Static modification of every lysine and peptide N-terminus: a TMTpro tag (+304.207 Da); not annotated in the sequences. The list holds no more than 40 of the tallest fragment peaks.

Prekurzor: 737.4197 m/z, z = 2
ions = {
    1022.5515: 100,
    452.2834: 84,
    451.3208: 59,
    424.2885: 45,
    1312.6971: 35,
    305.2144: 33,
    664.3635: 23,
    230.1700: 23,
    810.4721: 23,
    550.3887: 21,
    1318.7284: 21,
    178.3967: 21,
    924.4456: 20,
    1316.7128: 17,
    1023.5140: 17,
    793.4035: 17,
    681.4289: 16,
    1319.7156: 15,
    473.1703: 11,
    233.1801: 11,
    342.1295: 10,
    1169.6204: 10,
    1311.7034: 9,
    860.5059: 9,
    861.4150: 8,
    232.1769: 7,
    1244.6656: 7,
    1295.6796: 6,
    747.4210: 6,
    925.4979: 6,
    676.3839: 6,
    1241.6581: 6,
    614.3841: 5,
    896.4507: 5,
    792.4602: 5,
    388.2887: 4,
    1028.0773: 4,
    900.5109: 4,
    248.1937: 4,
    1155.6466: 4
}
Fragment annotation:
| m/z | ion |
|---|---|
| 451.3208 | y_1 +K |
| 550.3887 | y_2 +V |
| 681.4289 | y_3 +M |
| 810.4721 | y_4 +E |
| 925.4979 | y_5 +D |
| 1022.5515 | y_6 +P |
| 452.2834 | b_1 +F |
| 664.3635 | b_3 +PD |
| 793.4035 | b_4 +E |
| 924.4456 | b_5 +M |
| 1023.5140 | b_6 +V |
| 792.4602 | y_4-H2O |
| 424.2885 | a_1 |
| 896.4507 | a_5 |
| 342.1295 | internal-PDE |
| 473.1703 | internal-PDEM |
| 305.2144 | intact tag |
Putative peptide: FPDEMVK (99%)
Molecular formula: C55[13C]14H110N10[15N]4O18S | Explained intensity: 67% | Protein: ADP-ribose pyrophosphatase (YSA1, Q01976) | Protein positions: 197-203 | Species: Saccharomyces cerevisiae | Precursor neutral mass: 1472.825 Da | Order taken from the database: none

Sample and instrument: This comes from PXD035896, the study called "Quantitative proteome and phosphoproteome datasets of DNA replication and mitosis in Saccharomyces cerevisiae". The sample derives from Saccharomyces cerevisiae. The sample: strain: W303; material: cells; genotype: wild type; medium: YEPD (yeast extract, peptone, glucose); method: TMT isobaric labelling. The digest was prepared with trypsin. Fragmentation was done with HCD.